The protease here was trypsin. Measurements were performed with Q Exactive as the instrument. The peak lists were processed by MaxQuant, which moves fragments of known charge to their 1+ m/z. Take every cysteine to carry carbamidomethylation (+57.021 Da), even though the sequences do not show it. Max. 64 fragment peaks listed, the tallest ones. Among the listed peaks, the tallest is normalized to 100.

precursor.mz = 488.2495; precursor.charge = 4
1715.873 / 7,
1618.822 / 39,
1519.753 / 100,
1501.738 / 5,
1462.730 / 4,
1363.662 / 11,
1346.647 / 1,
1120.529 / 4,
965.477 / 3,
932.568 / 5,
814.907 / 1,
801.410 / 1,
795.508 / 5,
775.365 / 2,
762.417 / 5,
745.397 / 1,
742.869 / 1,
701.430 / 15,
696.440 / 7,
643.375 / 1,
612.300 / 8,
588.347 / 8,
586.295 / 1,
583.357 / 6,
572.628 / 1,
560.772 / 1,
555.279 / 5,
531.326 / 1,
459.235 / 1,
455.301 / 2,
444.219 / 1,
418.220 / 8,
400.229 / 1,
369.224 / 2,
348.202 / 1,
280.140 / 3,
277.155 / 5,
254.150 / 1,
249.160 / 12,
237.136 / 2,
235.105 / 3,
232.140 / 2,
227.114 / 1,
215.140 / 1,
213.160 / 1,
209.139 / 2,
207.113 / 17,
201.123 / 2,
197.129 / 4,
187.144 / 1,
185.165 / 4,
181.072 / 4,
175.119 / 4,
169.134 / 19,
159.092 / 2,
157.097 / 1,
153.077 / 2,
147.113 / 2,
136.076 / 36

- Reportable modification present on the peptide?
  Nope.

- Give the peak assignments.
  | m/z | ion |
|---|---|
| 136.08 | immonium Y |
| 157.10 | internal VG |
| 159.09 | immonium W |
| 169.13 | internal PV-CO |
| 175.12 | y1 |
| 197.13 | internal PV |
| 207.11 | a2 |
| 232.14 | y2 |
| 235.11 | b2 |
| 254.15 | internal PVG |
| 400.23 | internal GVSR |
| 418.22 | y3 |
| 555.28 | y4 |
| 560.77 | y9++ |
| 572.63 | y15+++ |
| 612.30 | y5 |
| 775.37 | y6 |
| 1120.53 | y9 |
| 1346.65 | y11-NH3 |
| 1363.66 | y11 |
| 1462.73 | y12 |
| 1501.74 | y13-H2O |
| 1519.75 | y13 |
| 1618.82 | y14 |
| 1715.87 | y15 |

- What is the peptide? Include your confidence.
  AYPVGVSRPFTYGHWGR (very strong)

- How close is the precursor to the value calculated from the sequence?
  The calculated m/z comes out at 488.2497, for an error of -0.4 ppm.